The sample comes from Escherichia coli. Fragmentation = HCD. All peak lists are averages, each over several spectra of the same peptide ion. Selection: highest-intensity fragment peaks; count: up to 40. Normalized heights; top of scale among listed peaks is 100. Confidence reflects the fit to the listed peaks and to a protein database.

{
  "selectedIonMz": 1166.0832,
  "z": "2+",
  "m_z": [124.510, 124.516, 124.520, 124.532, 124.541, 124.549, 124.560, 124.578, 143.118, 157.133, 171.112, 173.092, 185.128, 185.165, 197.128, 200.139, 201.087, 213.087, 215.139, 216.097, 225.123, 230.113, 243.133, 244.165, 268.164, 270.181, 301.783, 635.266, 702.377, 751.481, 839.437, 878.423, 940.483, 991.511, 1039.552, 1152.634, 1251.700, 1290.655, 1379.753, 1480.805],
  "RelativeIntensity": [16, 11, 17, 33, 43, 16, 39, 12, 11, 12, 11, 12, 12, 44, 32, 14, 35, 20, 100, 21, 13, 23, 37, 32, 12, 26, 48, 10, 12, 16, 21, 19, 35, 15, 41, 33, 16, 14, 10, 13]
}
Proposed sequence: ELAET[Phospho]NITQVIVTHEVEVAR
Posterior probability: 0.85
Modifications: phosphorylation on T5
Chemical formula: C97H164N27O37P
Calculated monoisotopic mass: 2330.1519 Da
Matched intensity: 35%
Protein: Arginine transport ATP-binding protein ArtP (artP, P0AAF6)
Protein positions: 186-205
Protein's organism: Escherichia coli
Order not fixed by the main ion series: E1-L2, A3-I7, E15-R20
Fragment annotation:
* 215.139 = a2
* 225.123 = b2-H2O
* 243.133 = b2
* 702.377 = y6
* 839.437 = y7
* 940.483 = y8
* 1039.552 = y9
* 1152.634 = y10
* 1251.700 = y11
* 1379.753 = y12
* 1480.805 = y13